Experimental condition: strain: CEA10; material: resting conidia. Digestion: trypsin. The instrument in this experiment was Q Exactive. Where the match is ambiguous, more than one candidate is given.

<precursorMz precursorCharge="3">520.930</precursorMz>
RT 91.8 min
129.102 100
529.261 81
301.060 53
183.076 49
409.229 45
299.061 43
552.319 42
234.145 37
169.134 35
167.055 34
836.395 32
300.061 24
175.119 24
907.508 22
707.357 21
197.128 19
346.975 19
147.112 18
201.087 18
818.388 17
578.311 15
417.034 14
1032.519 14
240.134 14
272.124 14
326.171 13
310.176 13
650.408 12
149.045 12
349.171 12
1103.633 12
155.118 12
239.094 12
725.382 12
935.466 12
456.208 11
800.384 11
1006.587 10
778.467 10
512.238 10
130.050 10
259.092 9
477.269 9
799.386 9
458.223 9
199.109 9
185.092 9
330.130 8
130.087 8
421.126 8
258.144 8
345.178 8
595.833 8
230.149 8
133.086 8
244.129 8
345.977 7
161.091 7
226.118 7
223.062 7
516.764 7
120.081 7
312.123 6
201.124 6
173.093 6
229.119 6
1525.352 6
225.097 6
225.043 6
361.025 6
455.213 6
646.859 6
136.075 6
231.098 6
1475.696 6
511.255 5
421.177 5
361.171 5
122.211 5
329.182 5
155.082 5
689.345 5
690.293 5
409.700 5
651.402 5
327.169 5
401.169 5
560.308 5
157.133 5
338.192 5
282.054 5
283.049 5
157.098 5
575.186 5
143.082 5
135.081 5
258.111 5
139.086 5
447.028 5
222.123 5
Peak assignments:
147.112  y1
234.145  y2
349.171  y3
477.269  y4
578.311  y5
707.357  y6
836.395  y7
935.466  y8
1032.519  y9
516.764  y9^2+
258.144  b2
458.223  b4
529.261  b5
725.382  b7
129.102  y1-18
130.087  y1-17
560.308  y5-18
689.345  y6-18
345.178  y6-18^2+
818.388  y7-18
409.700  y7-18^2+
240.134  b2-18
185.092  b3-18^2+
511.255  b5-18
512.238  b5-17
230.149  a2
272.124  internal-EAA
326.171  internal-PVE
330.130  internal-EEA
401.169  internal-EEAA
455.213  internal-PVEE
Potential peptides:
  KEEAAPVEETKDSK, almost certain
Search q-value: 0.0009
From protein: Conserved lysine-rich protein, putative (AFUA_4G12450, Q4WQD6)
Position in protein: 244-257
Neutral mass: 1559.768 Da
Residues whose order the peaks leave open: K1-E2, E3-A4